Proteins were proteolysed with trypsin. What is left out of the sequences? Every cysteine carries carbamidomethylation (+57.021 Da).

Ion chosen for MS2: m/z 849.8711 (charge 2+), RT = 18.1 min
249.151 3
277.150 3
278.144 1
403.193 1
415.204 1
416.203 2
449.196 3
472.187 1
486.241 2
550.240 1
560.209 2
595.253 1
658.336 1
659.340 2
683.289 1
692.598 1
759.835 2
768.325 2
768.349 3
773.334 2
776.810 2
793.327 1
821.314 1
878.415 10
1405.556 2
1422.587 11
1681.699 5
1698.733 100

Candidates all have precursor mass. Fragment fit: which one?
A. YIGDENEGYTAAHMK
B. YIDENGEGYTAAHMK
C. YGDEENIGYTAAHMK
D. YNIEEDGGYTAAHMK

Selected: A, YIGDENEGYTAAHMK.

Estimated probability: 0.99
Fragment matches: {"b2": 277.150, "y3": 415.204, "b4": 449.196, "y4": 486.241, "y6": 658.336, "y12^2+": 683.289, "y14-NH3^2+": 759.835, "y14^2+": 768.349, "b14^2+": 776.810, "a7": 793.327, "b7": 821.314, "y8": 878.415, "y13-NH3": 1405.556, "y13": 1422.587, "prec": 1698.733}